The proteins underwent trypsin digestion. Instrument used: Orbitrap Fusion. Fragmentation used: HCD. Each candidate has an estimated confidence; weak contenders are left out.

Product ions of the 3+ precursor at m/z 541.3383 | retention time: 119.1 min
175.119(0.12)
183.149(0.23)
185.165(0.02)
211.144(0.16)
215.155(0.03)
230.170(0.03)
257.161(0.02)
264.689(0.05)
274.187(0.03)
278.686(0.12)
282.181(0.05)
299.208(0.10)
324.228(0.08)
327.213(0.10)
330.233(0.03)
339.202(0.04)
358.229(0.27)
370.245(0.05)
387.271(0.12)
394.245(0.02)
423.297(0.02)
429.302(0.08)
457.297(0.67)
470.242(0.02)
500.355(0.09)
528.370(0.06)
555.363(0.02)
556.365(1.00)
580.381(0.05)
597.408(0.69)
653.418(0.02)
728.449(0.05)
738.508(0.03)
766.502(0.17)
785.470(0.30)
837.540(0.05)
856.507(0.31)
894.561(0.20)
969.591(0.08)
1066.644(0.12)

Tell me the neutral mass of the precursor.
That works out to 1620.993 Da: (m/z − 1.00728) × 3.

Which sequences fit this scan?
{"[TMT6plex]-QVVPLAGMPILVR": "near certain, 99%"}

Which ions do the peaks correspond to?
b3 = 556.365, y5 = 597.408, b2 = 457.297, y8 = 856.507, y7 = 785.470, b1 = 358.229, int. PL-CO = 183.149, b7 = 894.561, b5 = 766.502, int. PL = 211.144, y10 = 1066.644, y3 = 387.271, y1 = 175.119, y5²⁺ = 299.208, y4 = 500.355, a2 = 429.302, int. PIL = 324.228, y9 = 969.591, a3 = 528.370, y6 = 728.449, y5-NH3 = 580.381, b6 = 837.540, int. PLA = 282.181, y3-NH3 = 370.245, int. PLAG = 339.202, a1 = 330.233, a5 = 738.508, whole tag = 230.170, y2 = 274.187, y2-NH3 = 257.161, b4 = 653.418, int. PILV = 423.297, int. PLAGM = 470.242

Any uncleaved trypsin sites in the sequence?
Count: 0.

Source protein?
EG:152A3.5 protein (Fbgn0003116;pn protein) (pn, O18399), residues 263 to 275.

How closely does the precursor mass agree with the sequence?
A theoretical m/z of 541.3390 puts the error at -1.3 ppm.

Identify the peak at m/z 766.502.
That's b5 at m/z 766.502, in other words the first 5 residues (QVVPL), charge 1+.